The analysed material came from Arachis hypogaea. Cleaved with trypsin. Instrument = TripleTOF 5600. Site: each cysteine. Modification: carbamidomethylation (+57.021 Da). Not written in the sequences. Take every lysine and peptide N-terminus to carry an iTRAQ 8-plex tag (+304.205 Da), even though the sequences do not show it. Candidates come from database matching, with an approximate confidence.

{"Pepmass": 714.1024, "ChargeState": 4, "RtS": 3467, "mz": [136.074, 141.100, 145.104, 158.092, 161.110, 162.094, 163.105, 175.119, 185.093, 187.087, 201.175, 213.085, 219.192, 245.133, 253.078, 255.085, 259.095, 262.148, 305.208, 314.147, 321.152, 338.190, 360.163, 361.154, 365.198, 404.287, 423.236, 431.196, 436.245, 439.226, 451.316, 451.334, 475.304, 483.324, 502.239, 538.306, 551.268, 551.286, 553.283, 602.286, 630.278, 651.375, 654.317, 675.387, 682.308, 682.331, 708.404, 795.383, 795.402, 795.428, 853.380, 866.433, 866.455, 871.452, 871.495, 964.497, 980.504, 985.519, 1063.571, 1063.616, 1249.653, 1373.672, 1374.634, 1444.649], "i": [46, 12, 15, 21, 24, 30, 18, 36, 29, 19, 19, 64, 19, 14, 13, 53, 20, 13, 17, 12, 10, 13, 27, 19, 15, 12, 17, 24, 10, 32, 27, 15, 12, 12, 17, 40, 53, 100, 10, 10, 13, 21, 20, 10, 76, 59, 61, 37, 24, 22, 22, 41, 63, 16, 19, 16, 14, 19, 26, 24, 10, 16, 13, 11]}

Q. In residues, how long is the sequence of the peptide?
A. Its length is 23 residues.

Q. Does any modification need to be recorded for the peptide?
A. Nope.

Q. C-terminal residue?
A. That is arginine (R).

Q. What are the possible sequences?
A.
1. MDMIAIPDFAAGAMENYGLVTYR: 0.99

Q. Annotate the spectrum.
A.
imm. Y: 136.074
y1-17: 158.092
y1: 175.119
y2-17: 321.152
internal-DMIA: 431.196
b1: 436.245
y3: 439.226
y4: 538.306
b2: 551.286
y5: 651.375
a3: 654.317
b3: 682.331
y6: 708.404
b4: 795.402
b5: 866.433
y7: 871.452
y8: 985.519
y12: 1373.672

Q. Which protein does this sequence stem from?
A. Aminopeptidase (Ahy_A08g038721, A0A445BU74), residues 260 to 282 (not unique: other genes encoding it, 1).